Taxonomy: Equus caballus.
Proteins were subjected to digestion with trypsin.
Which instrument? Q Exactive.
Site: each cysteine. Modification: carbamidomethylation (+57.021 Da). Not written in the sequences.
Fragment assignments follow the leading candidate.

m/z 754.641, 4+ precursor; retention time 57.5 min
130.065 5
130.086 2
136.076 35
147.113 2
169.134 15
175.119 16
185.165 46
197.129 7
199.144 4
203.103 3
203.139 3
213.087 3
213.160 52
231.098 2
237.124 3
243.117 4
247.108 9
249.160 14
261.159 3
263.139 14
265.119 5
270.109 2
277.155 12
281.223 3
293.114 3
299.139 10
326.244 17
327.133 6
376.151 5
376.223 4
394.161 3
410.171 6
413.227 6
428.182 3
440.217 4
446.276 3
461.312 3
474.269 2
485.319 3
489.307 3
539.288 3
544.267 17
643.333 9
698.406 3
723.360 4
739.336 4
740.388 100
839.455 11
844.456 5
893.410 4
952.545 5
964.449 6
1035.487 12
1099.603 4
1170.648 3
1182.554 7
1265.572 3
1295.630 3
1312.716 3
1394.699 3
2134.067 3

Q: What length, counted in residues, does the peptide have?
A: Number of residues: 27.

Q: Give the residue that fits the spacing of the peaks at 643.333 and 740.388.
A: With a residue mass of 97.053, proline (P) matches the gap of 97.055.

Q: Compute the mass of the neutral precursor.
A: 3014.535 Da; that is (m/z − 1.00728) times 4.

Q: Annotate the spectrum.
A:
y1+	175.119
y3+	413.227
y4+	544.267
y5+	643.333
y6+	740.388
y7+	839.455
y8+	952.545
y9+	1099.603
y10+	1170.648
y12+	1312.716
y20+	2134.067
b2+	213.160
b3+	326.244
b4+	489.307
y6-NH3+	723.360
a2+	185.165
a4+	461.312
internal VP-CO	169.134
internal VP	197.129
internal TE-CO	203.103
internal TE-H2O	213.087
internal TE	231.098
internal YT-CO	237.124
internal YT-H2O	247.108
internal LY-CO	249.160
internal FL	261.159
internal YT	265.119
internal LY	277.155
internal YY-CO	299.139
internal YY	327.133
internal YTE-H2O	376.151
internal YTE	394.161
internal YYT-H2O	410.171
internal YYT	428.182
internal LYY	440.217
Imm-Y	136.076

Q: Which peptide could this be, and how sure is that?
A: VILYYTEPGSQVSHEAAAFLVPVMTHR
Confidence: 0.99
Lower-ranked matches: n/a

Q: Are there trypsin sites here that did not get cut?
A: There are none.